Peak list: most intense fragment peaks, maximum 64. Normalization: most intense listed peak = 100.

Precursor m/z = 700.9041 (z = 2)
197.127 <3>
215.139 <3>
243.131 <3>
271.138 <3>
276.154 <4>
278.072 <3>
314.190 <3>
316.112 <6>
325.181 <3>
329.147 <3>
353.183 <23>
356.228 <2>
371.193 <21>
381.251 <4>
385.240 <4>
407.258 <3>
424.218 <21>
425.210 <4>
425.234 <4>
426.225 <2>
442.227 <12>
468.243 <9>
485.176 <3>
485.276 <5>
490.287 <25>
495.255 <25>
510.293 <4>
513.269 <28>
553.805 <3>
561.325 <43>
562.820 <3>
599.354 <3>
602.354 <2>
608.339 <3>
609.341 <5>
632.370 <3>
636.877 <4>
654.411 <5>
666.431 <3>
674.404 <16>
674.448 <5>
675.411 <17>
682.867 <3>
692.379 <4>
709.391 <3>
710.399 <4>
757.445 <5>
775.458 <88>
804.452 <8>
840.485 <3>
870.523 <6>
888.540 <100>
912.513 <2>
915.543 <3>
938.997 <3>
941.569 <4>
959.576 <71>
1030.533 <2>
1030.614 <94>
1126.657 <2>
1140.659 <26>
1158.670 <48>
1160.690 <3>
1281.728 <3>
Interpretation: EIQAALTLAK[+86.0368]EK
ID confidence: good
Modifications: hydroxyisobutyrylation on K10; Formula: C62H109N15O21; Mass error: +1.0 ppm; Intensity explained: 83%; Bonds covered: 9 of 11; Protein: 3-hydroxyacyl-CoA dehydrogenase type-2 (Hsd17b10, O08756); Location: 70-81; Precursor neutral mass: 1399.794 Da
Peak labels: y7 = 888.54; y9 = 1030.61; y6 = 775.46; y8 = 959.58; y10 = 1158.67; y4 = 561.33; b5 = 513.27; y10-H2O = 1140.66; b5-H2O = 495.26; y3 = 490.29; b3-H2O = 353.18; b3 = 371.19; b4-H2O = 424.22; y5 = 674.40; b4 = 442.23; y7-H2O = 870.52; y6-H2O = 757.45; y8-H2O = 941.57; y2 = 276.15; b4-NH3 = 425.21; prec-NH3 2+ = 692.38; b8 = 840.49; a2 = 215.14; b7-H2O = 709.39; b2 = 243.13; b6-H2O = 608.34; int. QAA = 271.14

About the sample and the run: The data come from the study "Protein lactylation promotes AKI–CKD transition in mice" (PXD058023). Origin (species): Mus musculus. Recorded for this sample: material: kidney. Protein digestion was performed with trypsin. The mass spectrometer used for acquisition was timsTOF Pro. Where isotope peaks gave a fragment's charge, it was converted to its singly charged m/z.